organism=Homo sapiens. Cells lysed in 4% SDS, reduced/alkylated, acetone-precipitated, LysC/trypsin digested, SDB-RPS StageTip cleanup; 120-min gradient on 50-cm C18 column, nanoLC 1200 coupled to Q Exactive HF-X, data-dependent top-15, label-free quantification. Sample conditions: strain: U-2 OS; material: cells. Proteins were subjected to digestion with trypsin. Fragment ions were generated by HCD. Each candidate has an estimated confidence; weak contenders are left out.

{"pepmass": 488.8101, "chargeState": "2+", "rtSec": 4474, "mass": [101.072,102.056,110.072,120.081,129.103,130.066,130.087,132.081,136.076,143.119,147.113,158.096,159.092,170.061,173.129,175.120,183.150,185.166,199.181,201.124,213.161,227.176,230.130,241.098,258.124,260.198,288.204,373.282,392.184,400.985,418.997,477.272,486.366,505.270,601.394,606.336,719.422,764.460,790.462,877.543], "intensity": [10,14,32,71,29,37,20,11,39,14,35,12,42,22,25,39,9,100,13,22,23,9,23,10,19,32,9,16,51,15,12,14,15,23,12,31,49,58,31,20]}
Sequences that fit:
#1 VLYDIILK	very high, 99%
Molecular formula: C48H81N9O12
Theoretical neutral mass: 975.6005 Da
Share of listed intensity explained: 44%
Bonds covered: 7 of 7
Measured neutral mass: 975.606 Da
Peptide ends: one end was not made by the enzyme
Stretches of unproven order: none
Matched peaks: 129.103 = y1-H2O | 130.087 = y1-NH3 | 136.076 = immonium Y | 147.113 = y1 | 185.166 = a2 | 213.161 = b2 | 260.198 = y2 | 373.282 = y3 | 392.184 = int(LYD) | 486.366 = y4 | 505.270 = int(LYDI) | 601.394 = y5 | 764.460 = y6 | 877.543 = y7